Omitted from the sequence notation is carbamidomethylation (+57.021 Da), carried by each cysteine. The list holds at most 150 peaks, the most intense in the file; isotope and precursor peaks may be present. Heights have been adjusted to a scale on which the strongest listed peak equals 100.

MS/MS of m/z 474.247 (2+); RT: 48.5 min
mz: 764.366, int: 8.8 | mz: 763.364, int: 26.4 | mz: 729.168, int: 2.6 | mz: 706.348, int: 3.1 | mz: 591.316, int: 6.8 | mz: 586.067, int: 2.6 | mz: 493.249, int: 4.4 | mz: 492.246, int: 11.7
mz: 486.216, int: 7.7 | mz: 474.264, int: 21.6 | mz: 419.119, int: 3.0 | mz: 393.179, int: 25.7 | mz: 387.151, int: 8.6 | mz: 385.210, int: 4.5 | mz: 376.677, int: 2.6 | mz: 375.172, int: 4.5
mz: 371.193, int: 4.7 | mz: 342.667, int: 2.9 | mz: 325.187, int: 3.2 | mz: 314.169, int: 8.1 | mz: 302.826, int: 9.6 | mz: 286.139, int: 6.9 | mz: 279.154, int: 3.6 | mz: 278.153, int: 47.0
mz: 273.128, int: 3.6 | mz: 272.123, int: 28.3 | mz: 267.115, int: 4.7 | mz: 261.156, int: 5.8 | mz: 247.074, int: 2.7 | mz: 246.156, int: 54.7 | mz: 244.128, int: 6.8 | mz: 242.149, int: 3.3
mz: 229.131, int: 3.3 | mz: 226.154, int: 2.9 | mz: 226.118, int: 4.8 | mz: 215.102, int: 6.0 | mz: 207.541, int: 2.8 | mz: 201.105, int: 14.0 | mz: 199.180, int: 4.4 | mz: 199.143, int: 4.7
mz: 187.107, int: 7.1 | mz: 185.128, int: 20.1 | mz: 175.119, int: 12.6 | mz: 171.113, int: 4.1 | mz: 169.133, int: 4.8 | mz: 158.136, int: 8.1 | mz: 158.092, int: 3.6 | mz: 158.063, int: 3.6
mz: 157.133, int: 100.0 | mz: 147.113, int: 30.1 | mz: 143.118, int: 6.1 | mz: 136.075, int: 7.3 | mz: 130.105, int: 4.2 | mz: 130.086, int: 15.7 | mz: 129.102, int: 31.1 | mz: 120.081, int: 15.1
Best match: ALGDVVDMK (0.99)
Mods: none
Chemical formula: C40H70N10O14S
Calculated mass: 946.4794 Da
Explained intensity: 67%
Cleavages seen: 7 of 8
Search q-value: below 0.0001
Species: Proteus mirabilis
Observed mass: 946.479 Da
Fragment assignments: 147.113 [y(1)]; 278.153 [y(2)]; 393.179 [y(3)]; 492.246 [y(4)]; 591.316 [y(5)]; 706.348 [y(6)]; 763.364 [y(7)]; 185.128 [b(2)]; 242.149 [b(3)]; 129.102 [y(1)-H2O]; 130.086 [y(1)-NH3]; 375.172 [y(3)-H2O]; 157.133 [a(2)]; 143.118 [int(LG-CO)]; 171.113 [int(LG)]; 187.107 [int(DV-CO)]; 199.143 [int(VV)]; 215.102 [int(DV)]; 247.074 [int(DM)]; 272.123 [int(GDV)]; 286.139 [int(LGD)]; 314.169 [int(DVV)]; 371.193 [int(GDVV)]; 385.210 [int(LGDV)]; 130.105 [y(1)-H2O iso1]; 158.136 [a(2) iso1]; 273.128 [int(GDV) iso1]; 279.154 [y(2) iso1]; 493.249 [y(4) iso1]; 764.366 [y(7) iso1]

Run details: The study covers Candida albicans and Proteus mirabilis HI4320. Recorded for this sample: strain: HI4320; medium: KBM cell culture medium; treatment: none (unconditioned medium); time: 5 h. Proteolysis was carried out with trypsin. Tandem mass spectra were obtained on Q Exactive HF.